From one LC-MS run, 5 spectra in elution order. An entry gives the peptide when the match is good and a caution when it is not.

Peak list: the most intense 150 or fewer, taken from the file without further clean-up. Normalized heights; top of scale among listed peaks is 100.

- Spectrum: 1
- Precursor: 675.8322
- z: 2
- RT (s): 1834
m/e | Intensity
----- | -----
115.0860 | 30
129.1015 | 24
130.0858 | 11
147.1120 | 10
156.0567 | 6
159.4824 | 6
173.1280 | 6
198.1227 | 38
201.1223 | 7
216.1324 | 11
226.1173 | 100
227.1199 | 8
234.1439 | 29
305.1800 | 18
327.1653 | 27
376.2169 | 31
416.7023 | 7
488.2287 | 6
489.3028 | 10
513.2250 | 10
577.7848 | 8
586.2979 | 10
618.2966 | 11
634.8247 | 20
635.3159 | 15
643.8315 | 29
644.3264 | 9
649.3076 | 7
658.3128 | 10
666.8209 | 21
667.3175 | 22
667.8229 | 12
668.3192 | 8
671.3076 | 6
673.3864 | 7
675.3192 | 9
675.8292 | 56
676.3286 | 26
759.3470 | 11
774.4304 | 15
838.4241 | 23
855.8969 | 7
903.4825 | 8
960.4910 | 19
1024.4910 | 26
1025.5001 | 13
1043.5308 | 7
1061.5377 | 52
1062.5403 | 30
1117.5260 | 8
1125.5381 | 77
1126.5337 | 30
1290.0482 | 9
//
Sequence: PQTGETM(+15.99)TIAASK
Match confidence: 0.99
Close rivals: none close
Chemical formula: C55H95N15O22S
Theoretical neutral mass: 1349.6497 Da
Share of listed intensity explained: 79%
Protein's organism: Blautia producta
Neutral mass: 1349.650 Da
Peak labels:
226.1173	b2
1125.5381	y11
675.8292	precursor++
1061.5377	y11-CH4SO
198.1227	a2
376.2169	y4
1062.5403	y11-CH4SO iso1
1126.5337	y11 iso1
643.8315	precursor-CH4SO++
234.1439	y2
327.1653	b3
676.3286	precursor++ iso1
1024.4910	y10
129.1015	y1-H2O
838.4241	y8
667.3175	precursor-NH3++
666.8209	precursor-H2O++
960.4910	y10-CH4SO
305.1800	y3
774.4304	y8-CH4SO
1025.5001	y10 iso1
667.8229	precursor-NH3++ iso1
130.0858	y1-NH3
216.1324	y2-H2O
618.2966	y12-H2O++
147.1120	y1
513.2250	b5
489.3028	y5
668.3192	precursor-NH3++ iso2
227.1199	b2 iso1
673.3864	y7-CH4SO

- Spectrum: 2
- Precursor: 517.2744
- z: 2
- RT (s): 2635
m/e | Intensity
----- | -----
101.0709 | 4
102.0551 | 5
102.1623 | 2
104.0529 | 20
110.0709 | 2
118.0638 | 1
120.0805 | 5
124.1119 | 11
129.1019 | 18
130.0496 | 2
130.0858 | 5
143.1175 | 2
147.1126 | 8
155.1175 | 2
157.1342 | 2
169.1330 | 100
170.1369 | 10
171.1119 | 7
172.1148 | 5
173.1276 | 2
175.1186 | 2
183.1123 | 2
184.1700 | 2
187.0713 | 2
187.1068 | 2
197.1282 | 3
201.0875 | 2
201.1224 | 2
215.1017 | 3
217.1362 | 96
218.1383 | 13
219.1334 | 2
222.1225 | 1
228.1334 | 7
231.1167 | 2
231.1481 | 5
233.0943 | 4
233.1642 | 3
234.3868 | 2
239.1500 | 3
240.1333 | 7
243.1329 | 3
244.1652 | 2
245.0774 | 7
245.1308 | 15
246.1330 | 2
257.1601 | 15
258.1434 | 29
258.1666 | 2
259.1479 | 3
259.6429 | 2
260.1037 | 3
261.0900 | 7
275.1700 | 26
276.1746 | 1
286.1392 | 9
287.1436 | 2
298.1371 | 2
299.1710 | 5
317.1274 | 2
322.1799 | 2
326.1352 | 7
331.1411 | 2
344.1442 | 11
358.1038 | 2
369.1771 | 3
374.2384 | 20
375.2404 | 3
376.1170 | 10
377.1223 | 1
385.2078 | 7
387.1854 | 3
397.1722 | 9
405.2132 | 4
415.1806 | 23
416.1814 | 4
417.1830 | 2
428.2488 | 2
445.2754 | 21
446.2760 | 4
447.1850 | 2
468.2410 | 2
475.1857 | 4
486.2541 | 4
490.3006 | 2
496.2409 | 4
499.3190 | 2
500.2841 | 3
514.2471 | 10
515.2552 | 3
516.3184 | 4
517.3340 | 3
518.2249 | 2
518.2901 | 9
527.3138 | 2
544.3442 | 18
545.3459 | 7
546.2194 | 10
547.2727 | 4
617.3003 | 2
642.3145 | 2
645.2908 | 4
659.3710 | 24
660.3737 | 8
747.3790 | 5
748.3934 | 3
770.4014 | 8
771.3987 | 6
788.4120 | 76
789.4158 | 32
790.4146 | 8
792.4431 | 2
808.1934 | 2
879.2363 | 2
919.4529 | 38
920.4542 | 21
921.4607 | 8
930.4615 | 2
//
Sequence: IMEDVAVQK isolated at M+1
Match confidence: 0.99
Close rivals: none close
Chemical formula: C44H77N11O15S
Theoretical neutral mass: 1031.5321 Da
Share of listed intensity explained: 69%
Protein's organism: Blautia producta
Neutral mass: 1032.534 Da (M+1 peak)
Peak labels:
217.1362	a2
788.4120	y7
919.4529	y8
789.4158	y7 iso1
258.1434	y2-NH3
275.1700	y2
659.3710	y6
415.1806	int EDVA
920.4542	y8 iso1
445.2754	y4
374.2384	y3
104.0529	imm(M)
544.3442	y5
129.1019	y1-H2O
257.1601	y2-H2O
245.1308	b2
218.1383	a2 iso1
344.1442	int EDV
376.1170	int MED
286.1392	int DVA
147.1126	y1
660.3737	y6 iso1
921.4607	y8 iso2
770.4014	y7-H2O
790.4146	y7 iso2
326.1352	int EDV-H2O
261.0900	int ME
545.3459	y5 iso1
171.1119	int VA
228.1334	int VQ
385.2078	int DVAV
245.0774	int ED
771.3987	y7-H2O iso1
130.0858	y1-NH3
299.1710	int AVQ
102.0551	imm(E)
101.0709	imm(Q)
475.1857	int MEDV
233.0943	int ME-CO
446.2760	y4 iso1
416.1814	int EDVA iso1
375.2404	y3 iso1
215.1017	int DV
259.1479	y2-NH3 iso1
143.1175	int VA-CO
246.1330	b2 iso1
187.1068	int DV-CO
527.3138	y5-NH3
287.1436	int DVA iso1
428.2488	y4-NH3
358.1038	int MED-H2O
377.1223	int MED iso1
276.1746	y2 iso1

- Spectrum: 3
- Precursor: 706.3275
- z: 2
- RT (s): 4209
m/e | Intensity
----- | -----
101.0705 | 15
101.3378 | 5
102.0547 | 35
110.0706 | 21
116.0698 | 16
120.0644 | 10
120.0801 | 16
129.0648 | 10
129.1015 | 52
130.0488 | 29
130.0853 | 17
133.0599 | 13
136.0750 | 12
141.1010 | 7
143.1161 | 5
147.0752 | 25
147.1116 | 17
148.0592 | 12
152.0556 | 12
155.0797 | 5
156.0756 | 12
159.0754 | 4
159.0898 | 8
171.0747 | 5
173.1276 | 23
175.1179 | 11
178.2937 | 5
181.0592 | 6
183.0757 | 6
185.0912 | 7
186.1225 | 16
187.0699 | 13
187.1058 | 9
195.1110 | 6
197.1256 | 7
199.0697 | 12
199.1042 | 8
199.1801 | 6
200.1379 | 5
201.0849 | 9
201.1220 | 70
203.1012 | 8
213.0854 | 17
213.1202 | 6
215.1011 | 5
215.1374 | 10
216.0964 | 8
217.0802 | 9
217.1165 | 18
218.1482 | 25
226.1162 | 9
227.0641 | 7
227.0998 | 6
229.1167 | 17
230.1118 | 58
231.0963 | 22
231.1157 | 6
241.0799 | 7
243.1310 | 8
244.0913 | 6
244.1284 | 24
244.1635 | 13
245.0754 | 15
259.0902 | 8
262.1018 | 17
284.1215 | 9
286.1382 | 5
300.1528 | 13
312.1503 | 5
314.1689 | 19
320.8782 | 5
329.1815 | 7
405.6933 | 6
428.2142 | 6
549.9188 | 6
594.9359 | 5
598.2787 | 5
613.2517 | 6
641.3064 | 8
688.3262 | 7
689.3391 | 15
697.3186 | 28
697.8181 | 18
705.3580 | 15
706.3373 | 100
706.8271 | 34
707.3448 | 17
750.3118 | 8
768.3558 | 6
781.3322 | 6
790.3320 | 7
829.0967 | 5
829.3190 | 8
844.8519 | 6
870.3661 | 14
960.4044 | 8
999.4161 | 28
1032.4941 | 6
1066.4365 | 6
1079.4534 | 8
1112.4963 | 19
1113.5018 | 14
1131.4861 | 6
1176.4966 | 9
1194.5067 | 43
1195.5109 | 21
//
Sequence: EGIIEADSLEDAK + a sodium ion in place of a proton (+21.982 Da) (site open)
Match confidence: 0.90
Close rivals: none close
Protein's organism: Blautia producta
Neutral mass: 1410.640 Da
Peak labels:
201.1220	y2-NH3
129.1015	y1-H2O
1194.5067	b11
102.0547	a1
697.3186	precursor-H2O++
999.4161	y9
218.1482	y2
1195.5109	b11 iso1
314.1689	int IEA
1112.4963	y10
697.8181	precursor-H2O++ iso1
147.1116	y1
130.0853	y1-NH3
870.3661	y8
1113.5018	y10 iso1
300.1528	b3
187.0699	b2
1176.4966	b11-H2O
781.3322	y7-H2O
200.1379	y2-H2O
159.0754	a2

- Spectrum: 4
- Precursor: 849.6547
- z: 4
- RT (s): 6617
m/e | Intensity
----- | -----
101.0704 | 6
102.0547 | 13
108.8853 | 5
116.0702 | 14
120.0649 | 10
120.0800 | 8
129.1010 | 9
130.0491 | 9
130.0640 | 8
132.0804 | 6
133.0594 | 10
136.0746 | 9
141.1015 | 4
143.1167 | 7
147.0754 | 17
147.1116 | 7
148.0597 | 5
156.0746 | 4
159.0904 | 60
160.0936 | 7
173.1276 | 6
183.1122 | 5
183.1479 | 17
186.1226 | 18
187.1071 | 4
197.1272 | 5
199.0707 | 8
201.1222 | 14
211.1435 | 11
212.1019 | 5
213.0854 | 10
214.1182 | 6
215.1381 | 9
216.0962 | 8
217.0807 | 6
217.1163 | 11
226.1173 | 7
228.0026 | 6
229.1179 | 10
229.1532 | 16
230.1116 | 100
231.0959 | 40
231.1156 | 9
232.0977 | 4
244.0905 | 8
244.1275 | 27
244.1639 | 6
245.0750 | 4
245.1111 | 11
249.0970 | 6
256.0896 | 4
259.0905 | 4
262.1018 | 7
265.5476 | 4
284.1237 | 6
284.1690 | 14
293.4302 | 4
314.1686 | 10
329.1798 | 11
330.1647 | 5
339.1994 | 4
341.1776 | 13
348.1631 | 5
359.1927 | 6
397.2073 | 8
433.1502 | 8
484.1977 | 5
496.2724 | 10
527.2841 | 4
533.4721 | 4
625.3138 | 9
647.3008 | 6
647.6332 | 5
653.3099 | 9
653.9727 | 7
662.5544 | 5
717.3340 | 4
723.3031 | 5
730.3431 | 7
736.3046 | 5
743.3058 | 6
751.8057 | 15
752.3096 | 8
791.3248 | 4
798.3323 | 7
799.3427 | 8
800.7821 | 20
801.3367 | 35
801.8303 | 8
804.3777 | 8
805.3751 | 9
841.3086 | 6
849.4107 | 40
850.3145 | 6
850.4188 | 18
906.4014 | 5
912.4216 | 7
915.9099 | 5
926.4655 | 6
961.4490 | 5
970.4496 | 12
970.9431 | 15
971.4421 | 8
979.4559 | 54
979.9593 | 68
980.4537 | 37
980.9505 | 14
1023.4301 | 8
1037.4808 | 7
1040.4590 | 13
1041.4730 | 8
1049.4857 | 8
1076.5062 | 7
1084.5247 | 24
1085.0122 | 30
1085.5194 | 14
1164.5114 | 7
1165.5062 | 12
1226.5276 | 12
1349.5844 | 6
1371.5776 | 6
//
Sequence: WNDPDIGIEWPLPQGMTEEELTISDKDHK isolated at M+2
Match confidence: 0.60
Close rivals: none close
Neutral mass: 3394.590 Da (M+2 peak)
Peak labels:
979.9593	y17++ iso1
159.0904	imm(W)
979.4559	y17++
980.4537	y17++ iso2
1084.5247	y19++
970.9431	y17-H2O++ iso1
980.9505	y17++ iso3
284.1690	y2
102.0547	imm(E)
1040.4590	b9
1226.5276	b10
970.4496	y17-H2O++
496.2724	int PDIGI
129.1010	y1-H2O
625.3138	int PDIGIE
653.3099	y17+++
971.4421	y17-H2O++ iso2
1023.4301	b9-NH3
799.3427	b7 iso1
798.3323	b7
160.0936	imm(W) iso1
147.1116	y1
101.0704	imm(Q)
926.4655	y8-NH3
723.3031	b6-H2O
527.2841	y4
339.1994	int LPQ

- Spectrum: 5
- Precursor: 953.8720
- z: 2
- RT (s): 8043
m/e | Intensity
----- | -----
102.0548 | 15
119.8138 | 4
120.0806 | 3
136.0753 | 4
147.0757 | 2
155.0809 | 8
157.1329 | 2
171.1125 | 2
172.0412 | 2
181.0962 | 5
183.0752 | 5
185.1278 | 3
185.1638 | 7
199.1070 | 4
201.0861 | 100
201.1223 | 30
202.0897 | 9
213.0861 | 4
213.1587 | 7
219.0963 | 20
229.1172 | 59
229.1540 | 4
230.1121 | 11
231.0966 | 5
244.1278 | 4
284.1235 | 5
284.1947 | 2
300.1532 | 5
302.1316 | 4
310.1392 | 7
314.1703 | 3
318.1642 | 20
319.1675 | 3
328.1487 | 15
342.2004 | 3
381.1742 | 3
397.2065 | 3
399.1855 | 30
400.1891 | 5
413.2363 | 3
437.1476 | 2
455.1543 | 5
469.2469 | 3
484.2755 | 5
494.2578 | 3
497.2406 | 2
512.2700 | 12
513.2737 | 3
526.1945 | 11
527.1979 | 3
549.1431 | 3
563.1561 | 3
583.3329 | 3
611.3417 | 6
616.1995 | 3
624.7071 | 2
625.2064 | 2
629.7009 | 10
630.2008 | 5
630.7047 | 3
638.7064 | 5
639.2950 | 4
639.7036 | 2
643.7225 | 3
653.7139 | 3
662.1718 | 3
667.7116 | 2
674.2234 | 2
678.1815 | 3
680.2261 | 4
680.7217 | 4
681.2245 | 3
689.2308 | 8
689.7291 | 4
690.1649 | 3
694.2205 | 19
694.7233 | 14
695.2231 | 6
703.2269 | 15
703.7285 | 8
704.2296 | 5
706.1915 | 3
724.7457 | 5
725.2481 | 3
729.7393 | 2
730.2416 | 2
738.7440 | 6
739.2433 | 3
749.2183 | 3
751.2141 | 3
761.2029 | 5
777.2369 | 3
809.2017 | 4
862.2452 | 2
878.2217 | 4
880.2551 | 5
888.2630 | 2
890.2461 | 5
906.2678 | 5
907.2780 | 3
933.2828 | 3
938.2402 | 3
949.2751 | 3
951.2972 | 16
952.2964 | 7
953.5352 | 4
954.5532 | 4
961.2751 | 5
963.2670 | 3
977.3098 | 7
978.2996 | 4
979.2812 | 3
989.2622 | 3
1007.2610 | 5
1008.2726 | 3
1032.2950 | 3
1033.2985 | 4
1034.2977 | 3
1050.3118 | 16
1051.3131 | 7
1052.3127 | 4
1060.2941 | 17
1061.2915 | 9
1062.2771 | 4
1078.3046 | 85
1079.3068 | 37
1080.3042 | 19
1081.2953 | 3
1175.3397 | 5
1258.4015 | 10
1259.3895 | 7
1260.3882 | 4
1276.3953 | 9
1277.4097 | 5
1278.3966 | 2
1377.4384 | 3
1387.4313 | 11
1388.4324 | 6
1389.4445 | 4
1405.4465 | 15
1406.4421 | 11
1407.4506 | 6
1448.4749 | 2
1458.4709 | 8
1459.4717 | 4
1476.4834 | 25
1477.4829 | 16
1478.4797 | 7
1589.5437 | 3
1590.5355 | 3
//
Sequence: CVDCGTCAEACPTEAIVEA plus a sodium ion in place of a proton (+21.982 Da), site not determined
Match confidence: 0.35
Close rivals: none close
Neutral mass: 1905.729 Da
Peak labels:
201.0861	y2-H2O
1078.3046	b11
1079.3068	b11 iso1
399.1855	int PTEA
1476.4834	b15
219.0963	y2
318.1642	y3
1080.3042	b11 iso2
1060.2941	b11-H2O
1477.4829	b15 iso1
1050.3118	a11
328.1487	int PTE
1405.4465	b14
102.0548	imm(E)
512.2700	int PTEAI
1387.4313	b14-H2O
1406.4421	b14 iso1
1258.4015	b13-H2O
1276.3953	b13
202.0897	y2-H2O iso1
1061.2915	b11-H2O iso1
1458.4709	b15-H2O
310.1392	int PTE-H2O
1051.3131	a11 iso1
1478.4797	b15 iso2
1388.4324	b14-H2O iso1
1407.4506	b14 iso2
300.1532	y3-H2O
1175.3397	b12
400.1891	int PTEA iso1
484.2755	y5-H2O
1277.4097	b13 iso1
284.1235	int TEA-H2O
1389.4445	b14-H2O iso2
1459.4717	b15-H2O iso1
302.1316	int TEA
1052.3127	a11 iso2
413.2363	y4-H2O
342.2004	int IVE
513.2737	int PTEAI iso1
1589.5437	b16
1590.5355	b16 iso1
314.1703	int EAI
319.1675	y3 iso1
284.1947	int AIV

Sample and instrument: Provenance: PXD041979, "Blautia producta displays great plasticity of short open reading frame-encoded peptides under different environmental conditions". Species of origin: Blautia producta ATCC 27340 = DSM 2950. Sample details: strain: DSM 2950; genome: CP039126; material: cells; time: exponential phase; medium: YCFA; extract: low-molecular-weight fraction, basic depletion (ACN/TEAB). Digest: trypsin. Note that fragmentation was by HCD.